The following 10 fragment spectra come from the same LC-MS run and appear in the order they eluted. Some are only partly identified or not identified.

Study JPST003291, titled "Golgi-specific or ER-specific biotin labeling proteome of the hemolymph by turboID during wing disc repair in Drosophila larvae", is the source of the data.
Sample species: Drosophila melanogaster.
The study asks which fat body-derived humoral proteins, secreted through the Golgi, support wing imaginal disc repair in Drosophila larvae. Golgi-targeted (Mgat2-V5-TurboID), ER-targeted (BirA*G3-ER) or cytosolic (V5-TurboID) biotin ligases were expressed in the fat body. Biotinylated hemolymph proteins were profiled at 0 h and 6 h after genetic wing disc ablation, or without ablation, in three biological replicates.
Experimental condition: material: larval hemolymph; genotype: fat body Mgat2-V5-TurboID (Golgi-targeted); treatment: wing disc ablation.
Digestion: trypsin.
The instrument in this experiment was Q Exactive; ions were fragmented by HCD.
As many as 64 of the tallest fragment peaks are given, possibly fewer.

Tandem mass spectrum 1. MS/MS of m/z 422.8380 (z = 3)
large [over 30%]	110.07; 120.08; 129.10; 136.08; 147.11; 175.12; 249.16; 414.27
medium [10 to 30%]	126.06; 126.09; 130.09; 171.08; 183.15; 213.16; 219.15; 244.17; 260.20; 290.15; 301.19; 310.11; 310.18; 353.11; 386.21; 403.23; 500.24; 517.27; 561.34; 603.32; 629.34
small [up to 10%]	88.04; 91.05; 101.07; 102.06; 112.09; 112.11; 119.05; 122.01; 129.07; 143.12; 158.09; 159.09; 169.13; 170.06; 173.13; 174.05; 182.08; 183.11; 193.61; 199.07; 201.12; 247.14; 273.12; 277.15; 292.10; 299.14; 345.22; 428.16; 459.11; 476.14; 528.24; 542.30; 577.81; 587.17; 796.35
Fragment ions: 88.04 imm(D), 101.07 imm(Q), 110.07 imm(H), 112.09 imm(R-NH3), 136.08 imm(Y), 158.09 y1-NH3, 175.12 y1, 273.12 y2-NH3, 290.15 y2, 292.10 b3-H2O, 310.11 b3, 403.23 y3, 459.11 b4, 500.24 y4-NH3, 517.27 y4, 587.17 b5
Call: GDHC[+45.9877]QYNIDR, 90%
Taxon: Drosophila melanogaster

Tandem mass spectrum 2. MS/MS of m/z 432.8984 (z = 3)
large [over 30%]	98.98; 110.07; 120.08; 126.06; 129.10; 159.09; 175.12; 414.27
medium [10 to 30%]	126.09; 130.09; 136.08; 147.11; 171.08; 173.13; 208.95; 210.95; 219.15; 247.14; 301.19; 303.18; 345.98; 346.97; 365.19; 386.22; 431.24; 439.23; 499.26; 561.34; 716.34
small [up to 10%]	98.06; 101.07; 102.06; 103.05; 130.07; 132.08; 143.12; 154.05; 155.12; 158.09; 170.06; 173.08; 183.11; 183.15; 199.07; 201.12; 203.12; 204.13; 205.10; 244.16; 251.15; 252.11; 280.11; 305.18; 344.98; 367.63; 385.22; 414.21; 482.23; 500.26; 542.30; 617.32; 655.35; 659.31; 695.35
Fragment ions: 101.07 imm(Q), 110.07 imm(H), 158.09 y1-NH3, 159.09 imm(W), 175.12 y1, 303.18 y2, 365.19 b3, 414.21 y3-NH3, 431.24 y3, 617.32 y4
Call: LNHLTTWQQR, 80%

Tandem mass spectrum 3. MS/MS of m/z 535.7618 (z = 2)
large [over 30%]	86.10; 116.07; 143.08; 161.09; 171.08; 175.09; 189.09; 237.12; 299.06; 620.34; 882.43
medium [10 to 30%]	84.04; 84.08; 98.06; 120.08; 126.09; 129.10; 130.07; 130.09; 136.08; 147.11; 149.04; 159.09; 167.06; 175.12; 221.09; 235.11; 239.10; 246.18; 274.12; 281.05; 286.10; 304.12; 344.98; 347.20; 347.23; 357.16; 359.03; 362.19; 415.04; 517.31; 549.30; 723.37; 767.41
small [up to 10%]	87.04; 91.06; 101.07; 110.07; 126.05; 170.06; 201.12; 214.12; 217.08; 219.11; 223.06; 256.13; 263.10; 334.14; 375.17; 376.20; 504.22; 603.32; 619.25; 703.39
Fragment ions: none made
Call: unknown

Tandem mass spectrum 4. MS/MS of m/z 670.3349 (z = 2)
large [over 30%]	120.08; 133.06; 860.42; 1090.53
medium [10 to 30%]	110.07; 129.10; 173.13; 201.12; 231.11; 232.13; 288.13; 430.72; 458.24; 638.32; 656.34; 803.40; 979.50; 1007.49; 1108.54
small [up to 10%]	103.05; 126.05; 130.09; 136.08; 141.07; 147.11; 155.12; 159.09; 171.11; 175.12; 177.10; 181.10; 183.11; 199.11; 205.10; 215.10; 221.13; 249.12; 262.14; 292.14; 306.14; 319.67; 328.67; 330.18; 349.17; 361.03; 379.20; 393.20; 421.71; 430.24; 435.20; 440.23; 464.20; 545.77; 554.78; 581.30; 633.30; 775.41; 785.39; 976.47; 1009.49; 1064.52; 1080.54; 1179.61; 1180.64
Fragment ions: none made
Call: none found

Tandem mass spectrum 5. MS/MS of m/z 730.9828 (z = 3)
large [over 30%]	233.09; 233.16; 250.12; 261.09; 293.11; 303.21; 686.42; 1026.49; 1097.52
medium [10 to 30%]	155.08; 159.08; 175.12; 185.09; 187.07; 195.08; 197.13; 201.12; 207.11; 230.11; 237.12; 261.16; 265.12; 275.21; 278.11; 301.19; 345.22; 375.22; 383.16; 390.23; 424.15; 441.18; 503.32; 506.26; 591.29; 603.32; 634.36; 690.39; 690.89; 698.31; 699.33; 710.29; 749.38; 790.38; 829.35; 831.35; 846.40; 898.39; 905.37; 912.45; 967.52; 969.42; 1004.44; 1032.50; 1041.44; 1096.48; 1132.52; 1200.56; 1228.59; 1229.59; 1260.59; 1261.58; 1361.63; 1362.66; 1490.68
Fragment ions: none made
Call: none found

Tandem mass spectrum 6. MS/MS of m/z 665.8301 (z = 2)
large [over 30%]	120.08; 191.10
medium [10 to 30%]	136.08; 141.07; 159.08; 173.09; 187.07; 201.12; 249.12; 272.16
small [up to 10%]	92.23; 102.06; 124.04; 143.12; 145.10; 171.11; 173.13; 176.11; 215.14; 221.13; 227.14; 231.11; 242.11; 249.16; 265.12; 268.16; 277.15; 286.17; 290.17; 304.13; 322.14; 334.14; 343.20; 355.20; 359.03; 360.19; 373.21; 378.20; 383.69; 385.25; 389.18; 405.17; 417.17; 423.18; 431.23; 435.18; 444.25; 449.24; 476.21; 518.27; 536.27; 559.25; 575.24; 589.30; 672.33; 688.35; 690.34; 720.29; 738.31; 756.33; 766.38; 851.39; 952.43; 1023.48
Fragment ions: none made
Call: none found

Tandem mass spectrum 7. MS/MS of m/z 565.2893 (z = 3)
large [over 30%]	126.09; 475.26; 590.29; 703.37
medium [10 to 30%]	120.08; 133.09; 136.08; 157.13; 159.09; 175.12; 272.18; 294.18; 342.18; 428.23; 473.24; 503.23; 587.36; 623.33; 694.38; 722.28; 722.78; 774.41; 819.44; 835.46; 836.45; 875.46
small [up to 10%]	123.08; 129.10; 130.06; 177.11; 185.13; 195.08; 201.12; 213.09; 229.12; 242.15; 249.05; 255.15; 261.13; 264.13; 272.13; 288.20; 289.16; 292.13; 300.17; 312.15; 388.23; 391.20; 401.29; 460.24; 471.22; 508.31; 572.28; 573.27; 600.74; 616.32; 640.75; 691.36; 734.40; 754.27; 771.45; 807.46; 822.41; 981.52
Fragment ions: 136.08 imm(Y), 157.13 int. AL-CO, 159.09 imm(W), 175.12 y1, 185.13 int. AL, 201.12 int. VE-CO, 229.12 int. VE, 242.15 int. LQ, 264.13 int. QY-CO, 272.13 y2-NH3, 272.18 a2, 289.16 y2, 292.13 int. QY, 300.17 b2, 388.23 y3, 391.20 int. QYV, 428.23 b3, 475.26 y4, 572.28 y5-H2O, 590.29 y5, 703.37 y6, 774.41 y7, 875.46 y8
Call: WLQYVETALDSVNR, 99%
Modified residues: none | Taxon: Drosophila melanogaster

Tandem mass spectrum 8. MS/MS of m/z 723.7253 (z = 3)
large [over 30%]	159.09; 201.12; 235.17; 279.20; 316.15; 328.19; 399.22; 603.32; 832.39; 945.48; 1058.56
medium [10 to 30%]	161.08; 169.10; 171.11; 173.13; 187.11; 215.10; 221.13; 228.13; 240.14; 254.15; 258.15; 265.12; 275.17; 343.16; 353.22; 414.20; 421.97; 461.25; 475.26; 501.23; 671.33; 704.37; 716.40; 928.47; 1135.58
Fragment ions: 159.09 imm(W), 173.13 int. SL-CO, 187.11 a2, 201.12 int. SL, 215.10 b2, 228.13 int. IN, 258.15 y2-NH3, 275.17 y2, 316.15 int. SLD, 328.19 b3, 343.16 int. DIN, 399.22 b4, 414.20 int. DINA, 461.25 y3, 832.39 y6, 945.48 y7, 1058.56 y8
Call: VDLAVSLDINAILEQNWQK, 90%
Modified residues: none

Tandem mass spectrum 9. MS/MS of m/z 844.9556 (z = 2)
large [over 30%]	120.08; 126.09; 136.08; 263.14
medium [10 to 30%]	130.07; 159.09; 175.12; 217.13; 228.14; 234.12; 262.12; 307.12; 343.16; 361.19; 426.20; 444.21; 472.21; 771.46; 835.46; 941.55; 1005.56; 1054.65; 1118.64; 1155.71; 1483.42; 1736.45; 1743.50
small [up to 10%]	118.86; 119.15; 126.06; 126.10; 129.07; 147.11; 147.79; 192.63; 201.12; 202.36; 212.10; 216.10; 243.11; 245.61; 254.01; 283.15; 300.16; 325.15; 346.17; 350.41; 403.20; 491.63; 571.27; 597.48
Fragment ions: none made
Call: unknown

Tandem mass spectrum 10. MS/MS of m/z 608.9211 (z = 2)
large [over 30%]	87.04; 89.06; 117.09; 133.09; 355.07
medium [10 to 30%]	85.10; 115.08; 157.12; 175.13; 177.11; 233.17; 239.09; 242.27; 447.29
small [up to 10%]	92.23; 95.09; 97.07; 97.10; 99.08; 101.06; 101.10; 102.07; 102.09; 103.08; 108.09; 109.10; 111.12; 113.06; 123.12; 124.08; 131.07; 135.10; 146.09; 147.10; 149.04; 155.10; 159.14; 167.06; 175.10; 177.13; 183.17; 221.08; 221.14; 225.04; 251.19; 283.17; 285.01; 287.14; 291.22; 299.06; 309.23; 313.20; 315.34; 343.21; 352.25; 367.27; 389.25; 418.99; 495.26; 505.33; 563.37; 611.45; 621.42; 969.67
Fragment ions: none made
Call: no confident match